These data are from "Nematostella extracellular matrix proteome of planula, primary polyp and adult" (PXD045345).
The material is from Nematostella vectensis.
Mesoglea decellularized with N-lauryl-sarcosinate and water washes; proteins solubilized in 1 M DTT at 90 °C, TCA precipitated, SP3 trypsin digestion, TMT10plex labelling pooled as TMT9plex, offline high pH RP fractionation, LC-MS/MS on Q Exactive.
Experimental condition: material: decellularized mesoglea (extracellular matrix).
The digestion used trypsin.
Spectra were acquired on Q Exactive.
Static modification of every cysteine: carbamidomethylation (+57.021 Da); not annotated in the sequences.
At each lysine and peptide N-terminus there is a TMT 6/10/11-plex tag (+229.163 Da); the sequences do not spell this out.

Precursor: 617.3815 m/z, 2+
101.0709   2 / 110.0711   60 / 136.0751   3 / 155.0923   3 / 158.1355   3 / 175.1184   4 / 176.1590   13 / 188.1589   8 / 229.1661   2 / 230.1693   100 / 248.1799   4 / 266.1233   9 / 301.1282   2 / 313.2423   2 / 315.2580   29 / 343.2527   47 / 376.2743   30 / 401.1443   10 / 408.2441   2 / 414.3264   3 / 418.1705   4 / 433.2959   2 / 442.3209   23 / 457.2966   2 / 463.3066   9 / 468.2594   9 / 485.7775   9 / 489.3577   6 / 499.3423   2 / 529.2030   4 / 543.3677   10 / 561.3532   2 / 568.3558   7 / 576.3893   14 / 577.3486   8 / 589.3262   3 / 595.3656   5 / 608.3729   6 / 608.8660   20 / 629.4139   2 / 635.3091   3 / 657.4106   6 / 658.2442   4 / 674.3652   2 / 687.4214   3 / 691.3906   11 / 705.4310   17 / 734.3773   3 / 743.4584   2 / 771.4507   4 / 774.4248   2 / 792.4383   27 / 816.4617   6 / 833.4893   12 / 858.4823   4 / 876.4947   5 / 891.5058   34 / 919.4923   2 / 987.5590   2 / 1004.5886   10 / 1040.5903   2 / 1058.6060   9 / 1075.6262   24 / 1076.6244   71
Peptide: IVTNNSK
Conf.: 0.99
PTMs: only the fixed ones; Molecular formula: C48[13C]8H98N12[15N]2O16; Calculated mass: 1232.7494 Da; Precursor mass error: -0.8 ppm; Cleavages seen: 6 of 6; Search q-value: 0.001; Precursor neutral mass: 1232.748 Da; Order not fixed by the main ion series: none
Annotation: {"tag ion": 230.17, "a1": 315.26, "b1": 343.25, "y1": 376.27, "a2": 414.33, "b2": 442.32, "y2": 463.31, "b3": 543.37, "y3": 577.35, "p-18^2": 608.37, "p-17^2": 608.87, "a4": 629.41, "b4": 657.41, "y4-17": 674.37, "y4": 691.39, "a5": 743.46, "b5": 771.45, "y5-18": 774.42, "y5": 792.44, "b6": 858.48, "y6": 891.51}